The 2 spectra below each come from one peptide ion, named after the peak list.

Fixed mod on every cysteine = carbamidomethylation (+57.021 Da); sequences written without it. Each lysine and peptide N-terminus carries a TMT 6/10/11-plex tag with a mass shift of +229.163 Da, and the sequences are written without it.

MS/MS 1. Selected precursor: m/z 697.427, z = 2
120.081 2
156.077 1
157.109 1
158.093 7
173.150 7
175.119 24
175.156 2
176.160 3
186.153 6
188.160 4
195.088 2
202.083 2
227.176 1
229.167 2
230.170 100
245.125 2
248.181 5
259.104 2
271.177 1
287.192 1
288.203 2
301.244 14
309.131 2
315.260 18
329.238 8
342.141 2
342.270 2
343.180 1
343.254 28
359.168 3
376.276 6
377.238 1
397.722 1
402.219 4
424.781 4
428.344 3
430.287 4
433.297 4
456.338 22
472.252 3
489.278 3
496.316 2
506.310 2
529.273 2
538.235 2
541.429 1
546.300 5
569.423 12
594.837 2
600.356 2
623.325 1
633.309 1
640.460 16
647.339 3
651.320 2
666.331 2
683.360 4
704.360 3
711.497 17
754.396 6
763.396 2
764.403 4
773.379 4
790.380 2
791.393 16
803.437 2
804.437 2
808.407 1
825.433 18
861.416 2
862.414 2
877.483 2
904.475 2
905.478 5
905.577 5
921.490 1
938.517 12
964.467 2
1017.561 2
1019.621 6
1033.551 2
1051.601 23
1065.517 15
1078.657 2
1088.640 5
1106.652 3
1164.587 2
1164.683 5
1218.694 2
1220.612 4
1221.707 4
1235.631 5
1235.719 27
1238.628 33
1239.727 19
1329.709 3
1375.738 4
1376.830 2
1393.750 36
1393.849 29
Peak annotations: cleaved tag (230.17) | parent (1393.85) | b1 (343.25) | y1 (175.12) | y10 (1051.60) | b2 (456.34) | a1 (315.26) | y8 (825.43) | b5 (711.50) | b4 (640.46) | b3 (569.42) | y9 (938.52) | y1-NH3 (158.09) | b8 (1019.62) | y7 (754.40) | b9-H2O (1088.64) | y5 (546.30) | b7 (905.58) | y6 (683.36) | b6(2+) (424.78) | a2 (428.34) | y4-NH3 (472.25) | b9 (1106.65) | y4 (489.28) | y6-NH3 (666.33) | internal HGN (309.13) | a9 (1078.66) | y5-NH3 (529.27) | internal GNS (259.10) | y2 (288.20) | y8-NH3 (808.41) | a3 (541.43) | y2-NH3 (271.18) | y9-NH3 (921.49) | y1-H2O (157.11)
Best match: ILIAAHGNSLR - confident
Mods: only the fixed ones
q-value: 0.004

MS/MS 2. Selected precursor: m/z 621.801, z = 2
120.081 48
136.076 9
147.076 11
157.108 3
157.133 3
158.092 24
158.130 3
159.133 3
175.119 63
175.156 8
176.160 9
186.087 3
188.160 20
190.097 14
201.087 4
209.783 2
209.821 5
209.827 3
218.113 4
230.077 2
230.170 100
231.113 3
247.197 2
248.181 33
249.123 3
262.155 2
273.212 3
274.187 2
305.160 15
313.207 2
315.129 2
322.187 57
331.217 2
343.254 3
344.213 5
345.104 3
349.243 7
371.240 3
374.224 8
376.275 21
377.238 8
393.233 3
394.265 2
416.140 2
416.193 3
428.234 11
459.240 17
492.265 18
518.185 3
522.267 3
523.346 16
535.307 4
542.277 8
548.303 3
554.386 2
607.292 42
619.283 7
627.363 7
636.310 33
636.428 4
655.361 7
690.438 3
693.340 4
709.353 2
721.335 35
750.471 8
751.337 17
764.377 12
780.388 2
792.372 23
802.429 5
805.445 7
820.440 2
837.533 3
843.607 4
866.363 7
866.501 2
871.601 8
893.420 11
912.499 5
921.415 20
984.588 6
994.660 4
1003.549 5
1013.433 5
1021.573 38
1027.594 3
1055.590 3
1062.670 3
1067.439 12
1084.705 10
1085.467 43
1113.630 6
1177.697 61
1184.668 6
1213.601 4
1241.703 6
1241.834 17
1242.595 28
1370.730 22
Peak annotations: cleaved tag (230.17) | y1 (175.12) | y2 (322.19) | immonium F (120.08) | b3 (607.29) | b4 (721.34) | y5 (636.31) | parent (1242.60) | y1-NH3 (158.09) | b5 (792.37) | b6 (921.42) | b2 (492.27) | y6 (751.34) | y2-NH3 (305.16) | a5 (764.38) | a6 (893.42) | b1 (377.24) | y7 (866.36) | y5-NH3 (619.28) | a1 (349.24) | a4 (693.34) | y4 (522.27) | y1-H2O (157.11) | internal DDN (345.10) | internal NAE (315.13) | internal DDNA (416.14)
Best match: FDDNAEFR - confident
Mods: only the fixed ones
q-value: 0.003

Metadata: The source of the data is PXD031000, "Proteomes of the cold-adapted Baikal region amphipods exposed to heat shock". The study compares the proteome response to acute heat shock in three amphipod species, two cold-adapted endemics and one widespread Holarctic species. Animals acclimated at 6 °C were exposed to 24.6 °C or kept at 6 °C for 24 h, with additional pre-exposure controls and a pooled reference, multiplexed by TMT 10-plex labelling. For digestion, trypsin was used. Measured on Q Exactive. Multiply charged fragments may be listed at their singly charged m/z, since the data were charge-deconvoluted.